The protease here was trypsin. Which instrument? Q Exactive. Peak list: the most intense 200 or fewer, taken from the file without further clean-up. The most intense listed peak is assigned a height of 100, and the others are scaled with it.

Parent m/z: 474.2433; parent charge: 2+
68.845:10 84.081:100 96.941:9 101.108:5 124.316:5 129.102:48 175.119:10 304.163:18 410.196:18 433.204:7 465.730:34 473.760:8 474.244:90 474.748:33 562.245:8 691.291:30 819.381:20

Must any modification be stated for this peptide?
No, nothing to report.

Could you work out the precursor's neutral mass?
In daltons, 946.472, from (m/z − 1.00728) × 2.

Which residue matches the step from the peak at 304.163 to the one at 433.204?
It works out to 129.041, which fits glutamate (E) (residue mass 129.043).

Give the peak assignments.
y1 +R	175.119
y2 +E	304.163
y3 +E	433.204
y4 +E	562.245
y5 +E	691.291
y6 +K	819.381
y6++	410.196
a1	101.108
p-NH3++	465.730
p++	474.244
imm K-NH3	84.081
p++ iso1	474.748

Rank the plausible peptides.
1) KKEEEER, probability 0.99

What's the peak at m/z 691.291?
Peak at m/z 691.291, assigned y5: the last 5 residues (EEEER), charge 1+.

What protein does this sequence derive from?
Troponin T, skeletal muscle (up, P19351), residues 96 to 102; the same sequence is also encoded elsewhere (other genes: 1).